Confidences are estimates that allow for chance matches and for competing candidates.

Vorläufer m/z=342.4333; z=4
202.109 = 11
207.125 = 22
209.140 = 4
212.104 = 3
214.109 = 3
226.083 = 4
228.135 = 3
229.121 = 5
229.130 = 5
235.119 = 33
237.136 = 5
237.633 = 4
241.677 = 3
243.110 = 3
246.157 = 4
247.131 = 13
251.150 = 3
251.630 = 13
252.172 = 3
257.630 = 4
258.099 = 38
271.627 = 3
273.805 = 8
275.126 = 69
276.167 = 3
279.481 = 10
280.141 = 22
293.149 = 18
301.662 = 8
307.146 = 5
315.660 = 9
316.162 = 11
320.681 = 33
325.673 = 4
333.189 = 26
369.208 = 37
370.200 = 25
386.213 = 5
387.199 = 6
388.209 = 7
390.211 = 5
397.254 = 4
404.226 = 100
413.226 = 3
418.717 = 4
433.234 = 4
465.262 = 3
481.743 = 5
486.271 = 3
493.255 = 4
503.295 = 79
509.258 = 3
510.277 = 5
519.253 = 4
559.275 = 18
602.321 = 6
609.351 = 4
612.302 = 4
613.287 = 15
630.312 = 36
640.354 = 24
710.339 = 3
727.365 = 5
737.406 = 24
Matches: {"HHLNGAPHVASAR": "almost certain"}
Molecular formula: C58H91N23O16
Monoisotopic mass: 1365.7014 Da
Matched intensity: 81%
Bond coverage: 10 of 12
Neutral mass: 1365.704 Da
Peptide ends: one end was not made by the enzyme
Residues whose order the peaks leave open: A12-R13
Interpreted peaks:
202.109 = 11 = ?
207.125 = 22 = internal PH-28
209.140 = 4 = internal HV-28
212.104 = 3 = ?
214.109 = 3 = ?
226.083 = 4 = ?
228.135 = 3 = internal LN
229.121 = 5 = ?
229.130 = 5 = y(2)-17
235.119 = 33 = internal PH
237.136 = 5 = internal HV
237.633 = 4 = ?
241.677 = 3 = ?
243.110 = 3 = internal NGA
246.157 = 4 = y(2)
247.131 = 13 = a(2)
251.150 = 3 = internal HL
251.630 = 13 = b(4)^2
252.172 = 3 = ?
257.630 = 4 = ?
258.099 = 38 = ?
271.627 = 3 = b(5)-17^2
273.805 = 8 = ?
275.126 = 69 = b(2)
276.167 = 3 = ?
279.481 = 10 = ?
280.141 = 22 = b(5)^2
293.149 = 18 = ?
301.662 = 8 = ?
307.146 = 5 = b(6)-17^2
315.660 = 9 = b(6)^2
316.162 = 11 = y(3)-17
320.681 = 33 = y(6)^2
325.673 = 4 = ?
333.189 = 26 = y(3)
369.208 = 37 = y(7)^2
370.200 = 25 = b(3)-18
386.213 = 5 = y(4)-18
387.199 = 6 = y(4)-17
388.209 = 7 = b(3)
390.211 = 5 = ?
397.254 = 4 = ?
404.226 = 100 = y(4)
413.226 = 3 = ?
418.717 = 4 = ?
433.234 = 4 = y(9)^2
465.262 = 3 = ?
481.743 = 5 = y(10)-17^2
486.271 = 3 = y(5)-17
493.255 = 4 = ?
503.295 = 79 = y(5)
509.258 = 3 = b(10)-17^2
510.277 = 5 = ?
519.253 = 4 = ?
559.275 = 18 = b(5)
602.321 = 6 = a(6)
609.351 = 4 = ?
612.302 = 4 = b(6)-18
613.287 = 15 = b(6)-17
630.312 = 36 = b(6)
640.354 = 24 = y(6)
710.339 = 3 = b(7)-17
727.365 = 5 = b(7)
737.406 = 24 = y(7)

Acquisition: The material is from Galleria mellonella. Conditions of this sample: material: saliva; time: larva; medium: beeswax. The digest was prepared with trypsin. MS instrument: Q Exactive HF.